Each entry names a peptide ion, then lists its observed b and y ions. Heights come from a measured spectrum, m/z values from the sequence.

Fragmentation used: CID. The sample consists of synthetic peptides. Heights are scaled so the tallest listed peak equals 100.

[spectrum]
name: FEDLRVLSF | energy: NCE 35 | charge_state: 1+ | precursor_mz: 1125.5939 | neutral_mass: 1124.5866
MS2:
392.1452, 1 b3
621.3719, 1 y5
661.3304, 4 b5
734.4559, 100 y6
760.3988, 1 b6
849.4828, 11 y7
873.4828, 2 b7
960.5149, 4 b8
978.5255, 10 y8

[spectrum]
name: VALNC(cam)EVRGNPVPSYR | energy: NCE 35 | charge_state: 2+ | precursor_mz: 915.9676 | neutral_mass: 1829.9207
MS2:
284.1969, 1 b3
338.1823, 5 y2
398.2398, 2 b4
425.2143, 5 y3
445.2299, 1 y8^2
500.2556, 1 b9^2
522.2671, 74 y4
523.2805, 17 y9^2
557.2771, 6 b10^2
558.2704, 2 b5
572.8147, 25 y10^2
605.8035, 2 b11^2
621.3355, 6 y5
637.3360, 6 y11^2
655.3377, 3 b12^2
687.3130, 5 b6
717.3513, 9 y12^2
718.3882, 60 y6
774.3728, 6 y13^2
786.3815, 4 b7
828.9117, 2 b15^2
830.9149, 11 y14^2
832.4312, 15 y7
866.4334, 7 y15^2
889.4526, 72 y8
942.4825, 23 b8
999.5040, 10 b9
1045.5537, 2 y9
1113.5470, 45 b10
1144.6222, 7 y10
1210.5997, 7 b11
1309.6681, 100 b12
1493.7529, 4 b14
1656.8163, 20 b15

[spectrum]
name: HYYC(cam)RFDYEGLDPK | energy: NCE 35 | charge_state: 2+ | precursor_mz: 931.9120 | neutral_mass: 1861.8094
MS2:
301.1295, 2 b2
529.2980, 4 y5
658.3406, 1 y6
667.7666, 3 b9^2
696.2773, 2 b10^2
752.8193, 2 b11^2
780.3246, 1 b5
781.8508, 2 y12^2
810.3328, 95 b12^2
821.4039, 8 y7
858.8592, 1 b13^2
863.3825, 2 y13^2
1042.4199, 15 b7
1205.4833, 2 b8
1334.5259, 7 b9
1504.6315, 5 b11
1619.6583, 100 b12

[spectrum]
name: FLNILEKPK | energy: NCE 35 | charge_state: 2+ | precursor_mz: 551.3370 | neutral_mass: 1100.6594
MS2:
244.1656, 14 y2
261.1598, 18 b2
372.2605, 32 y3
375.2027, 42 b3
421.2607, 36 y7^2
477.8028, 18 y8^2
488.2867, 18 b4
501.3031, 34 y4
601.3708, 10 b5
614.3872, 98 y5
727.4713, 34 y6
730.4134, 18 b6
841.5142, 100 y7
858.5084, 4 b7
954.5983, 2 y8

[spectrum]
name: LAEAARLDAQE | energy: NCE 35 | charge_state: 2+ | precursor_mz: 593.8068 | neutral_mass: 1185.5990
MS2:
185.1284, 4 b2
276.1190, 9 y2
314.1711, 5 b3
347.1561, 10 y3
363.2189, 2 b7^2
385.2082, 9 b4
420.7323, 4 b8^2
456.2453, 16 b5
462.1831, 10 y4
501.7462, 15 y9^2
520.2802, 100 b10^2
537.2647, 15 y10^2
575.2672, 44 y5
612.3464, 16 b6
725.4304, 17 b7
731.3682, 12 y6
802.4053, 15 y7
840.4574, 38 b8
873.4424, 15 y8
911.4945, 41 b9
1002.4850, 12 y9
1039.5531, 17 b10

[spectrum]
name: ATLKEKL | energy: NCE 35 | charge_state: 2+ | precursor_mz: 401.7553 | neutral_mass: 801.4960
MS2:
173.0921, 25 b2
315.7129, 50 y5^2
366.2367, 75 y6^2
517.3344, 50 y4
630.4185, 100 y5
671.4086, 50 b6